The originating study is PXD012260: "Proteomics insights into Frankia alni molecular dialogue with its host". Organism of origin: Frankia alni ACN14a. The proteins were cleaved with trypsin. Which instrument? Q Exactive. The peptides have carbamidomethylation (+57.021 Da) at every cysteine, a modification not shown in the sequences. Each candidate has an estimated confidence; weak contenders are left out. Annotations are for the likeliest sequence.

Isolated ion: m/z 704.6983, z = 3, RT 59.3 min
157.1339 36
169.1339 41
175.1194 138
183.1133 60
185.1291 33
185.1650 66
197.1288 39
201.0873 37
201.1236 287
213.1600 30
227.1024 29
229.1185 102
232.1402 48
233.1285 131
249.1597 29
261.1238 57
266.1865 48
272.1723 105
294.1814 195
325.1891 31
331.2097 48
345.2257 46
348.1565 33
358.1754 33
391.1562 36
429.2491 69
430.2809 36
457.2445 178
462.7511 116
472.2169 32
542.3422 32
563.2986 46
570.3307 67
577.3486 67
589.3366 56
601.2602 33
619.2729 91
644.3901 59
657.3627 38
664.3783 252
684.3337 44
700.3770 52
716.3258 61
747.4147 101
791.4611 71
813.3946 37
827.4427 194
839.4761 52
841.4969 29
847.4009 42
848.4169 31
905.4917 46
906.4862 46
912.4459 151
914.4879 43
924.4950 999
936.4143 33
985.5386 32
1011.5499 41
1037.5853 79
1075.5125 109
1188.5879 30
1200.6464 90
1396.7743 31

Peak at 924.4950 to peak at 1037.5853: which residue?
Measured gap 113.0903 versus residue mass 113.0841: a match to leucine or isoleucine (L/I).

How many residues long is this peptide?
Length: 19 residues.

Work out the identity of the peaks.
169.1339 PV-CO internal | 175.1194 y1+ | 197.1288 PV internal | 201.1236 a2+ | 227.1024 EP internal | 229.1185 b2+ | 233.1285 PY-CO internal | 261.1238 PY internal | 294.1814 PPV internal | 331.2097 y3+ | 348.1565 PYS internal | 358.1754 b3-H2O+ | 430.2809 y4+ | 457.2445 PPVY internal | 462.7511 y8++ | 472.2169 b5-H2O+ | 570.3307 PPVYL internal | 577.3486 y5+ | 601.2602 b6-H2O+ | 619.2729 b6+ | 664.3783 y6+ | 716.3258 b7+ | 747.4147 y13++ | 827.4427 y7+ | 906.4862 y8-H2O+ | 912.4459 b9+ | 924.4950 y8+ | 1037.5853 y9+ | 1075.5125 b10+ | 1188.5879 b11+ | 1200.6464 y10+ | 1396.7743 y12+

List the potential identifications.
1) EVFGGEPPVYLPYSFVGVR 0.99

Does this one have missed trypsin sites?
Zero missed sites.

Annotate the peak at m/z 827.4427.
m/z 827.4427 is y7+: the last 7 residues (YSFVGVR), charge 1+.

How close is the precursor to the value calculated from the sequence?
The calculated value is m/z 704.6982, and the resulting error is +0.1 ppm.